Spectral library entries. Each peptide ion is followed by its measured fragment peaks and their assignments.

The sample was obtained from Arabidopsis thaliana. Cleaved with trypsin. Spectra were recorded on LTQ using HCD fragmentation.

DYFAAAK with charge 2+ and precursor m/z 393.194
[102.055]=4
[110.071]=8
[120.081]=27 "imm F"
[129.102]=23 "y1-18"
[130.086]=12 "y1-17"
[136.075]=28 "imm Y"
[143.117]=4
[147.112]=33 "y1"
[157.097]=7
[171.149]=11
[173.128]=5
[175.119]=7
[185.164]=9
[191.081]=5
[191.117]=5 "int FA-28"
[200.139]=6 "y2-18"
[205.099]=4
[206.080]=5
[218.150]=18 "y2"
[219.112]=10 "int FA"
[219.149]=8
[233.093]=9
[244.164]=6
[246.127]=4
[251.102]=100 "a2"
[263.138]=6
[279.097]=8 "b2"
[289.186]=16 "y3"
[290.150]=18 "int FAA"
[333.189]=4
[360.223]=23 "y4"
[361.185]=6 "int FAAA"
[367.173]=4
[396.198]=4
[406.181]=4
[424.192]=12
[425.202]=6
[507.291]=39 "y5"
[575.313]=9
[587.350]=7
ID confidence: 0.98

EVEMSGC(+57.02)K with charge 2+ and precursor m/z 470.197
[101.071]=17
[102.055]=25 "a1"
[104.053]=13 "imm M"
[110.071]=22
[129.102]=92 "y1-18"
[130.086]=21 "y1-17"
[136.075]=12
[147.112]=40 "y1"
[156.076]=12
[158.092]=10
[175.118]=100
[183.112]=63
[201.123]=55 "a2"
[209.091]=16
[211.107]=24 "b2-18"
[226.118]=27
[230.112]=13
[244.128]=14
[252.145]=10
[278.153]=11
[295.150]=20
[296.133]=14
[301.186]=35
[307.142]=14 "y2"
[312.181]=11
[340.149]=18 "b3-18"
[349.190]=10
[364.164]=23 "y3"
[410.214]=12
[412.254]=40
[413.709]=12
[435.208]=10
[451.194]=57 "y4"
[452.243]=26
[453.219]=47
[535.253]=28
[582.235]=27 "y5"
[693.267]=17 "y6-18"
[698.316]=61
[711.276]=28 "y6"
ID confidence: 0.99

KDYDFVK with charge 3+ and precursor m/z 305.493
[110.072]=37
[120.081]=100 "imm F"
[129.102]=58 "y1-18"
[130.065]=10
[130.086]=40 "y1-17"
[136.076]=27 "imm Y"
[143.118]=80
[147.113]=63 "y1"
[157.133]=10
[158.092]=8
[159.091]=16
[169.133]=8
[171.113]=10
[173.129]=28
[175.119]=71
[187.144]=13
[193.131]=48
[197.128]=41 "y3^2"
[201.123]=9
[204.134]=37
[207.113]=16
[226.119]=8 "b2-18"
[235.106]=10
[244.130]=7 "b2"
[246.181]=14 "y2"
[251.150]=19
[263.904]=13
[272.172]=20
[274.188]=17
[285.164]=8
[287.174]=8
[288.203]=33
[351.203]=11
[380.195]=8
[385.255]=29
[387.272]=16
[401.287]=9
[407.190]=9 "b3"
[438.234]=38
[462.257]=7
ID confidence: 0.95